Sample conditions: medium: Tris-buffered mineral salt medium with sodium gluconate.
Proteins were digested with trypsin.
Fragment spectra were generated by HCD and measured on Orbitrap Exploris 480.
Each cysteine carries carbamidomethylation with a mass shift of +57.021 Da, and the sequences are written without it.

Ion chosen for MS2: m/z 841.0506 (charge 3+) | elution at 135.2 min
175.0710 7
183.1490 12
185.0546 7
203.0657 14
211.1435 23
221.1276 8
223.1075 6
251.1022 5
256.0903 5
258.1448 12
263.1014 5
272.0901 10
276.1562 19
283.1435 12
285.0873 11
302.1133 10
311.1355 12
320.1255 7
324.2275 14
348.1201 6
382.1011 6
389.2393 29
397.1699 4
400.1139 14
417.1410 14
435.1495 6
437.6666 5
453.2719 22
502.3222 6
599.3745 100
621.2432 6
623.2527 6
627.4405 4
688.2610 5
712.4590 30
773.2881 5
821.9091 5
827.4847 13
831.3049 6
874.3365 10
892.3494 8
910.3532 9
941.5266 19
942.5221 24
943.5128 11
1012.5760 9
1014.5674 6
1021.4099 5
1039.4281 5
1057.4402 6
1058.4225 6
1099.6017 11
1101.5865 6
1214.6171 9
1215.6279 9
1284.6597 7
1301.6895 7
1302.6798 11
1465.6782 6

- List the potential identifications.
  WDDFGSTTFYSDSANDLPLLEK
ID confidence: firm
Other contenders: -

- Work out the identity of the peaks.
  {"599.3745": "y_5", "712.4590": "y_6", "389.2393": "y_3", "211.1435": "int LP", "453.2719": "int PLLE", "941.5266": "y_8", "276.1562": "y_2", "324.2275": "int LPL", "417.1410": "b_3", "203.0657": "int SD", "827.4847": "y_7", "258.1448": "y_2-H2O", "183.1490": "int LP-CO", "1099.6017": "y_10", "302.1133": "b_2", "1215.6279": "y_11 isotope", "1214.6171": "y_11", "910.3532": "b_8", "1012.5760": "y_9", "892.3494": "b_8-H2O", "175.0710": "int SD-CO", "185.0546": "int SD-H2O", "320.1255": "int DFG", "1057.4402": "b_9", "435.1495": "int DDFG", "223.1075": "int YS-CO", "502.3222": "y_4", "1039.4281": "b_9-H2O", "263.1014": "int DF", "251.1022": "int YS"}

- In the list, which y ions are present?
  y2, y3, y4, y5, y6, y7, y8, y9, y10 and y11.

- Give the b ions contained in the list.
  b2, b3, b8 and b9.